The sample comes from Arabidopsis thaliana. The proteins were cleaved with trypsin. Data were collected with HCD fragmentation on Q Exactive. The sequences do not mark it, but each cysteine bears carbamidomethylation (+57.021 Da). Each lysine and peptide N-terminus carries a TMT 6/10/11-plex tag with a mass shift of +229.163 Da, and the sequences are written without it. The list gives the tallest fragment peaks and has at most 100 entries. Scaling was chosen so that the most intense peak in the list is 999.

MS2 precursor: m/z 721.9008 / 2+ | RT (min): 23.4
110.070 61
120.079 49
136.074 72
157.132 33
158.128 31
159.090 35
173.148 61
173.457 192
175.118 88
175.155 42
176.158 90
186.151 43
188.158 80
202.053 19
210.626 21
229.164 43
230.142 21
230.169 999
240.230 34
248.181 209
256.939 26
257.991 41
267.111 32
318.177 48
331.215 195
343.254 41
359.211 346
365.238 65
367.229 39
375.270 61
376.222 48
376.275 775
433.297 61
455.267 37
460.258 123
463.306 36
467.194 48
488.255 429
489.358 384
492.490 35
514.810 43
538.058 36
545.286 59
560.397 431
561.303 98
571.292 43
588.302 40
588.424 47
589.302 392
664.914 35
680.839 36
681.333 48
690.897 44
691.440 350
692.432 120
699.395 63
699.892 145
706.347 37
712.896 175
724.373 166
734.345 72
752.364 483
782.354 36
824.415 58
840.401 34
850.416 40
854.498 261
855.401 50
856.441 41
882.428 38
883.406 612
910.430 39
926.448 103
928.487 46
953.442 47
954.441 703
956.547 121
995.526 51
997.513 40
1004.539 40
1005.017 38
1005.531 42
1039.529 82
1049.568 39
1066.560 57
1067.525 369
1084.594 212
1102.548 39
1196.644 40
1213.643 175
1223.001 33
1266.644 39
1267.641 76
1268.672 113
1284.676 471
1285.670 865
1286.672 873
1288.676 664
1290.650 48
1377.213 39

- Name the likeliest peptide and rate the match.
  EETYMAIK
ID confidence: 0.99

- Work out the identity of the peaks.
  376.275 [y(1)], 489.358 [y(2)], 560.397 [y(3)], 691.440 [y(4)], 854.498 [y(5)], 1084.594 [y(7)], 359.211 [b(1)], 488.255 [b(2)], 589.302 [b(3)], 752.364 [b(4)], 883.406 [b(5)], 954.441 [b(6)], 1067.525 [b(7)], 571.292 [b(3)-H2O], 331.215 [a(1)], 460.258 [a(2)], 561.303 [a(3)], 724.373 [a(4)], 926.448 [a(6)], 1039.529 [a(7)], 712.896 [precursor-H2O 2+], 467.194 [internal TYMA], 136.074 [immonium Y], 230.169 [intact tag]

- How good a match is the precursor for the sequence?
  m/z calculated: 721.9019. Resulting error: -1.5 ppm.

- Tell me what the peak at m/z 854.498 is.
  Identity of m/z 854.498: y(5) - the last 5 residues (YMAIK), charge 1+.